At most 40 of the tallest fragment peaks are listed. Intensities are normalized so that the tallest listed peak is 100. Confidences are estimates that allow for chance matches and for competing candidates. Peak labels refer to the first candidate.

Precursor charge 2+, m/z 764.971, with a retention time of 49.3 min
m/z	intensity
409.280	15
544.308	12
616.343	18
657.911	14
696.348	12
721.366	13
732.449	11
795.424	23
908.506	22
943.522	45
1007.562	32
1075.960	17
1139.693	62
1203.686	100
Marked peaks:
y5+	696.35
y6+	795.42
y7+	908.51
y8+	1007.56
y10+	1203.69
y10-CH4SO+	1139.69
int. LVPV	409.28
Hits:
1. LLVPVVLVM(+15.99)IFNR: high
Molecular formula: C73H125N17O16S
Matched intensity: 67%
Bonds covered: 5 of 12
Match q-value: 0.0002
Measured neutral mass: 1527.927 Da

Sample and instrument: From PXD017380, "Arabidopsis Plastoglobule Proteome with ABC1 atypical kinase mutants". Species: Arabidopsis thaliana. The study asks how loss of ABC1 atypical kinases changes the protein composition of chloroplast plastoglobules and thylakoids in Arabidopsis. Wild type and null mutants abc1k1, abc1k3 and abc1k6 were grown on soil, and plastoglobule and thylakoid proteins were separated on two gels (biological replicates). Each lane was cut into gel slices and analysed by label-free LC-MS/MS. Sample details: strain: Col-0; time: 2.5 weeks growth; medium: soil, 16 hour photoperiod. The proteins had been digested by trypsin. The mass spectrometer used for acquisition was Q Exactive.